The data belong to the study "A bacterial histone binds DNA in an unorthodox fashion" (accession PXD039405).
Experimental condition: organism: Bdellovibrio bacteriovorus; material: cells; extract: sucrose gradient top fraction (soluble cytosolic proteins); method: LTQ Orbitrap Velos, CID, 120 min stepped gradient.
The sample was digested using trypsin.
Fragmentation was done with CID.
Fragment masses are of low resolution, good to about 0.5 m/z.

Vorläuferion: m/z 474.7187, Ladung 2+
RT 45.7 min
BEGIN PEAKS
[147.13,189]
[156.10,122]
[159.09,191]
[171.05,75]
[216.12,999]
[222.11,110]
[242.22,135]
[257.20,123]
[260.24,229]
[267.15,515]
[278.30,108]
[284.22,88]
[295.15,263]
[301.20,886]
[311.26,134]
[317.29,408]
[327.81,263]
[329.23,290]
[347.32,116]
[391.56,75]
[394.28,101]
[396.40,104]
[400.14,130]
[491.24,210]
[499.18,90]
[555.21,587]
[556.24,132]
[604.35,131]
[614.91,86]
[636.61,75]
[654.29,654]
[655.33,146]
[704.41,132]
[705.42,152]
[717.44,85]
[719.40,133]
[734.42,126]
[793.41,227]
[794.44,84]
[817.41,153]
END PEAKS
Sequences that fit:
1) MYVHYVH: 0.90
Elemental formula: C45H61N11O10S | Precursor error: -10.0 ppm | Matched intensity: 38% | Protein match: SAM-dependent methyltransferase (B9G79_02965, A0A1Z3N556) | Neutral mass: 947.423 Da
Marked peaks: 156.10 y1 | 267.15 a2 | 278.30 y4 2+ | 295.15 b2 | 327.81 y5 2+ | 394.28 b3 | 555.21 y4 | 556.24 y4 iso1 | 654.29 y5 | 655.33 y5 iso1 | 793.41 b6 | 794.44 b6 iso1 | 817.41 y6